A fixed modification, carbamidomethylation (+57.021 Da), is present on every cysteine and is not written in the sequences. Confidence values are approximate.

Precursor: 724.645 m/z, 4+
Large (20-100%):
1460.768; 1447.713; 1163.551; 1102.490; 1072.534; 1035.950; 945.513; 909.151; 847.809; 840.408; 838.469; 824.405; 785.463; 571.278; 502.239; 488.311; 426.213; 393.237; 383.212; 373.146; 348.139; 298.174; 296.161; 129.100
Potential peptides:
#1 VAPSPANFIKPGKQPLSSMCPSIILDK | uncertain, 60%
Observed mass: 2894.551 Da
Fragment matches: y7 = 785.463, y8 = 945.513, y7 2+ = 393.237, y25 3+ = 909.151, internal PLS = 298.174, y4 = 488.311, y13 = 1460.768

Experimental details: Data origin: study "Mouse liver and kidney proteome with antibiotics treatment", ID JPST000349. The origin of the sample is Mus musculus. Sample details: material: kidney. Digestion: trypsin. Spectrometer: TripleTOF 5600.